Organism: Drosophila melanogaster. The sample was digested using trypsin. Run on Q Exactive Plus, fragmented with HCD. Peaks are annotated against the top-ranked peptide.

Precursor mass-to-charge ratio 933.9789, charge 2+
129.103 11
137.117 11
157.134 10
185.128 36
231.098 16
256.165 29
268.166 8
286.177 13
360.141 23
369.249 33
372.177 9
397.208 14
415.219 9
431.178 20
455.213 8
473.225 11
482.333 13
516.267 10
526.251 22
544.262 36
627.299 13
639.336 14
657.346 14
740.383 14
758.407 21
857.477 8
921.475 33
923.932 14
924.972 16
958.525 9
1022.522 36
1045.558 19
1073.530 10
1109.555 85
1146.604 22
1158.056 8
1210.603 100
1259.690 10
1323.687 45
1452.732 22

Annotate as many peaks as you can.
mz,ion
256.165,y2+ +AR[Label:13C(6)15N(4)]
369.249,y3+ +I
482.333,y4+ +I
921.475,y7+ +YM[Oxidation]E
1022.522,y8+ +T
1210.603,y10+ +TS
1323.687,y11+ +L
1452.732,y12+ +E
185.128,b2+ +IA
286.177,b3+ +T
415.219,b4+ +E
544.262,b5+ +E
657.346,b6+ +L
857.477,y7-CH4SO+
958.525,y8-CH4SO+
1045.558,y9-CH4SO+
1146.604,y10-CH4SO+
1259.690,y11-CH4SO+
268.166,b3-H2O+
397.208,b4-H2O+
526.251,b5-H2O+
639.336,b6-H2O+
740.383,b7-H2O+
157.134,a2+
516.267,a5+
924.972,prec-H2O++
231.098,internal TE
360.141,internal TEE
372.177,internal EEL
431.178,internal ATEE
473.225,internal TEEL

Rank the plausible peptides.
1. IATEELTSTYM[Oxidation]EIIAR[Label:13C(6)15N(4)] [near certain, 99%]

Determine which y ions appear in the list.
y2, y3, y4, y7, y8, y10, y11 and y12.

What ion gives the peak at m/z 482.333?
At m/z 482.333 the ion is y4+, which denotes the last 4 residues (IIAR), charge 1+.

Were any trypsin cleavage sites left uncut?
No.